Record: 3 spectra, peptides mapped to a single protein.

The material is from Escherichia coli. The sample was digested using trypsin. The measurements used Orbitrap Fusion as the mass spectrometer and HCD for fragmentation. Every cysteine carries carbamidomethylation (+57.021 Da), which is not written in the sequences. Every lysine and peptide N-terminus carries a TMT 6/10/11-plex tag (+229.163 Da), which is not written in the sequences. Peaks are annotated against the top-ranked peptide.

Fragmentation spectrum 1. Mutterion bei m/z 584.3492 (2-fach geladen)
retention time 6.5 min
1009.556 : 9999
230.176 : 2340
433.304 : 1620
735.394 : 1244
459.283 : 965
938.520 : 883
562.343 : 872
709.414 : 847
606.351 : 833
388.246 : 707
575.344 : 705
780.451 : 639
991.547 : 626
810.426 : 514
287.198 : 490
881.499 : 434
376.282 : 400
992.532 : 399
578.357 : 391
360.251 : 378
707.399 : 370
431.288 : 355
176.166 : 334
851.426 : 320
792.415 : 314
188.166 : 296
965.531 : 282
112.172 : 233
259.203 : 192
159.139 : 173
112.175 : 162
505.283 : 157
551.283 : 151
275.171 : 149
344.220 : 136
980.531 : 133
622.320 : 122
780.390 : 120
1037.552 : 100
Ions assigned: y1 at 376.282 | y2 at 433.304 | y3 at 562.343 | y4 at 709.414 | y5 at 780.451 | y6 at 881.499 | b1 at 287.198 | b2 at 388.246 | b3 at 459.283 | b4 at 606.351 | b5 at 735.394 | b6 at 792.415 | a1 at 259.203 | a2 at 360.251 | a3 at 431.288 | a4 at 578.357 | a5 at 707.399 | precursor-H2O²⁺ at 575.344
Proposed peptide: GTAFEGK
Assignment confidence: almost certain

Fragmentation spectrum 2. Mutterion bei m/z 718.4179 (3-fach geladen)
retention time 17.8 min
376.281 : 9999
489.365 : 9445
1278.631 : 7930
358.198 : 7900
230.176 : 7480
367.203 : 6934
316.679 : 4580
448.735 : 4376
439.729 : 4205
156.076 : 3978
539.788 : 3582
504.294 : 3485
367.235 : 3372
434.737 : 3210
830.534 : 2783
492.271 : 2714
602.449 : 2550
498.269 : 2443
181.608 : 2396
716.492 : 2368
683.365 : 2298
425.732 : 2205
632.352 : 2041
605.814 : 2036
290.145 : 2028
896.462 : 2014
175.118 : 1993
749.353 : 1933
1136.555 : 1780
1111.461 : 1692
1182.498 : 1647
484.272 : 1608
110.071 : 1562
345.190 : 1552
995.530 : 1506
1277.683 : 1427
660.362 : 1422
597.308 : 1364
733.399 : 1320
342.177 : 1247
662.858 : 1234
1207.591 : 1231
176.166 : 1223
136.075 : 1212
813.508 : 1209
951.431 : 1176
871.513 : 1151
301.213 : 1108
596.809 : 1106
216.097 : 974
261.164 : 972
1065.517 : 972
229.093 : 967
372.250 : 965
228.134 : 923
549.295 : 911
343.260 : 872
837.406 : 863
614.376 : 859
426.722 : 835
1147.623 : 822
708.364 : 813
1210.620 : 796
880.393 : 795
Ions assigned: y1 at 376.281 | y2 at 489.365 | y3 at 602.449 | y4 at 716.492 | y5 at 830.534 | b1 at 367.235 | b2 at 504.294 | b3 at 632.352 | b3²⁺ at 316.679 | b4 at 733.399 | b4²⁺ at 367.203 | b5 at 896.462 | b5²⁺ at 448.735 | b6 at 995.530 | b6²⁺ at 498.269 | b8 at 1210.620 | b8²⁺ at 605.814 | y5-NH3 at 813.508 | b4-H2O²⁺ at 358.198 | b5-H2O²⁺ at 439.729 | b7-H2O²⁺ at 539.788 | b8-H2O²⁺ at 596.809 | b8-NH3²⁺ at 597.308 | int(TN) at 216.097 | int(NL) at 228.134 | int(NN) at 229.093 | int(NLN) at 342.177 | imm H at 110.071 | imm Y at 136.075
Proposed peptide: HHQTYVTNLNNLIK
Assignment confidence: almost certain

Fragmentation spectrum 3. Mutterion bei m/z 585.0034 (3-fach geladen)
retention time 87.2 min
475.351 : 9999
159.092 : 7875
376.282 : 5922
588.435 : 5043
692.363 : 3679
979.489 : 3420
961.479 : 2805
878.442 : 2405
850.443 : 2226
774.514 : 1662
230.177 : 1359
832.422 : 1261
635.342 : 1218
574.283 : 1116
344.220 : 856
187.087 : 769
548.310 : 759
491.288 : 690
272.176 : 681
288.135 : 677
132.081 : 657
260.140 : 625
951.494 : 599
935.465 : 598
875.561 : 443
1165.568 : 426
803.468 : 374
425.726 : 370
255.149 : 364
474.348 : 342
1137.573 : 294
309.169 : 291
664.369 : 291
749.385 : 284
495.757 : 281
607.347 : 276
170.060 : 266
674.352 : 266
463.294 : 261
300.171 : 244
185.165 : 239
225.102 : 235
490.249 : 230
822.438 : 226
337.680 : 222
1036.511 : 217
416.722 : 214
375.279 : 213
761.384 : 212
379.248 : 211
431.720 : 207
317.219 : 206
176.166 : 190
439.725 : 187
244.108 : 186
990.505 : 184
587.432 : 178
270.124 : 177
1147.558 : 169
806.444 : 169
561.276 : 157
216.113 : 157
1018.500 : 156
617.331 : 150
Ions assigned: y1 at 376.282 | y2 at 475.351 | y3 at 588.435 | y4 at 774.514 | y5 at 875.561 | b1 at 344.220 | b2 at 491.288 | b3 at 548.310 | b4 at 635.342 | b5 at 692.363 | b6 at 878.442 | b7 at 979.489 | b8 at 1165.568 | y4-NH3²⁺ at 379.248 | b4-H2O at 617.331 | b5-H2O at 674.352 | b7-H2O at 961.479 | b8-H2O at 1147.558 | a2 at 463.294 | a4 at 607.347 | a5 at 664.369 | a7 at 951.494 | a8 at 1137.573 | int(GW-CO) at 216.113 | int(GW) at 244.108 | imm W at 159.092
Proposed peptide: NFGSGWTWLVK
Assignment confidence: almost certain

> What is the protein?
Superoxide dismutase [Fe] (sodB, P0AGD5).

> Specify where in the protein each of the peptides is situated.
HHQTYVTNLNNLIK (31-44), GTAFEGK (45-51), NFGSGWTWLVK (118-128).

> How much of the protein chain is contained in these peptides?
Of 193 residues, they cover 32 (17%).